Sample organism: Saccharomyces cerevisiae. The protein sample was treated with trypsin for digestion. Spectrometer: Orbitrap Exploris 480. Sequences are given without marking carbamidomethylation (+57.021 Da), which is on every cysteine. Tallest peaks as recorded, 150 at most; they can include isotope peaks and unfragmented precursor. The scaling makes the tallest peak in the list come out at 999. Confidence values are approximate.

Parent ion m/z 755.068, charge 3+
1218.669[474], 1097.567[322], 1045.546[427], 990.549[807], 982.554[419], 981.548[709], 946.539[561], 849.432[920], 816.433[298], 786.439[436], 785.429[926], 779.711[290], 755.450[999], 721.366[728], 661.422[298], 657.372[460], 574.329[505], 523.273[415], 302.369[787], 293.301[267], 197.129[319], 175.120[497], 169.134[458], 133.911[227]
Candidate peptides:
1. NGTPLHTLGVIDPVQM(+15.99)SQLAR, 0.90
Modifications: oxidation on M16
Molecular formula: C97H163N29O31S
Explained intensity: 70%
Cleavages seen: 6 of 20
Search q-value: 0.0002
Protein match: Mitochondrial 2-methylisocitrate lyase ICL2 (ICL2, Q12031)
Position in protein: 104-124
Measured neutral mass: 2262.182 Da
Annotation:
m/z 175.12: y1
m/z 574.33: y5
m/z 849.43: y7
m/z 1045.55: y9
m/z 523.27: y9(2+)
m/z 721.37: b7
m/z 990.55: b10
m/z 1218.67: b12
m/z 657.37: y6-64
m/z 785.43: y7-64
m/z 981.55: y9-64
m/z 816.43: b8-18
m/z 169.13: internal-PV-28
m/z 197.13: internal-PV
m/z 786.44: y7-64 M+1
m/z 982.55: y9-64 M+1